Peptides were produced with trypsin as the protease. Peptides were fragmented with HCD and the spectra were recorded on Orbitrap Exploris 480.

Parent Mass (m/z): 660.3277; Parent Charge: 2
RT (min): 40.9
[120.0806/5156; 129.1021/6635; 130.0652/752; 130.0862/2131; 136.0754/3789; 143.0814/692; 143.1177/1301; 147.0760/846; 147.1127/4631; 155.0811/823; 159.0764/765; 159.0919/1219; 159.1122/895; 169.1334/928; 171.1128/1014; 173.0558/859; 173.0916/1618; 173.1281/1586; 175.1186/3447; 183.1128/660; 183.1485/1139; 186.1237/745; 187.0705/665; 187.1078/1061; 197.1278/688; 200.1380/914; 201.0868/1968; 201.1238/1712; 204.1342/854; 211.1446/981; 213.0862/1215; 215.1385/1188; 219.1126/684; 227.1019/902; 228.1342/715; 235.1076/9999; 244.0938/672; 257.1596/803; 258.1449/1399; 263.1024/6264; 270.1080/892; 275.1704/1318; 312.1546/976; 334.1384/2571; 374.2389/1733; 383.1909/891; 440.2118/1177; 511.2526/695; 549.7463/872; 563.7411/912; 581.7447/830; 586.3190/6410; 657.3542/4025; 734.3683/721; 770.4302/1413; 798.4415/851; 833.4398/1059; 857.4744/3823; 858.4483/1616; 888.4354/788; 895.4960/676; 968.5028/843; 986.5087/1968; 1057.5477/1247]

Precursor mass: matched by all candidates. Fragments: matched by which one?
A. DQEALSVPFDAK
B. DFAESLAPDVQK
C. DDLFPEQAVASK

Choice B (DFAESLAPDVQK).

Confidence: 0.99
Peaks accounted for: a2 = 235.1076 | y1-H2O = 129.1021 | y5 = 586.3190 | b2 = 263.1024 | immonium F = 120.0806 | y1 = 147.1127 | y6 = 657.3542 | y8 = 857.4744 | b3 = 334.1384 | y1-NH3 = 130.0862 | internal AE = 201.0868 | y9 = 986.5087 | y3 = 374.2389 | internal SL = 201.1238 | internal AE-CO = 173.0916 | internal SL-CO = 173.1281 | y7 = 770.4302 | y2-NH3 = 258.1449 | y2 = 275.1704 | y10 = 1057.5477 | internal PD = 213.0862 | internal PDVQ = 440.2118 | internal PDV = 312.1546 | internal VQ-CO = 200.1380 | internal APDV = 383.1909 | y9-H2O = 968.5028 | y2-H2O = 257.1596 | internal VQ = 228.1342 | internal FA = 219.1126 | internal SL-H2O = 183.1128